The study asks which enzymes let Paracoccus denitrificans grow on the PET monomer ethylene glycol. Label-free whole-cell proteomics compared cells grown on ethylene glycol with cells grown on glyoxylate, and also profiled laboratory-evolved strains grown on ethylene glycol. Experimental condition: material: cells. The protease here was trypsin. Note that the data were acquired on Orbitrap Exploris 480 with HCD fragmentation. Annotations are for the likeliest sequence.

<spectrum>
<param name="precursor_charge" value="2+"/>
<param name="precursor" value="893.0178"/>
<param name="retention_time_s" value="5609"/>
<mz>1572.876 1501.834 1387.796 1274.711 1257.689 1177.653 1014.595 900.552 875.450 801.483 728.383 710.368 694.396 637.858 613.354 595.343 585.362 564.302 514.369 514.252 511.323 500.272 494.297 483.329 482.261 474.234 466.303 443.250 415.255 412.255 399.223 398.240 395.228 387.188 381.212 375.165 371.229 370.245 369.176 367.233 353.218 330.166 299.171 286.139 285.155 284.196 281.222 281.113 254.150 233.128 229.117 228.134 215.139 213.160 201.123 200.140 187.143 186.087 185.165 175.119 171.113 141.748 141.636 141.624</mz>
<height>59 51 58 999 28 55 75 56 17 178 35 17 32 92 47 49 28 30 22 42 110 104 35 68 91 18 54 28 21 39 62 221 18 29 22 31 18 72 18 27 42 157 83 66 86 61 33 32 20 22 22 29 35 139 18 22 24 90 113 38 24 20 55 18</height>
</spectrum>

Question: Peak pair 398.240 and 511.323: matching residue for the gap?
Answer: Gap 113.083: leucine or isoleucine (L/I), residue mass 113.084.

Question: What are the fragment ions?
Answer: {"y1": 175.119, "y4": 514.369, "y7": 801.483, "y8": 900.552, "y9": 1014.595, "y10": 1177.653, "y11": 1274.711, "y11 2+": 637.858, "y12": 1387.796, "y12 2+": 694.396, "y13": 1501.834, "y14": 1572.876, "b2": 213.160, "b3": 284.196, "b4": 398.240, "b5": 511.323, "y11-NH3": 1257.689, "b4-NH3": 381.212, "b5-NH3": 494.297, "a2": 185.165, "a4": 370.245, "a5": 483.329, "internal VA": 171.113, "internal AN": 186.087, "internal NL-CO": 200.140, "internal NL": 228.134, "internal VAN": 285.155, "internal ANL": 299.171, "internal PYN": 375.165, "internal VGTE": 387.188, "internal PYNV": 474.234}

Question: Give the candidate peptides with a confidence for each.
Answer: IVANLPYNVGTELLIR
Match confidence: 99%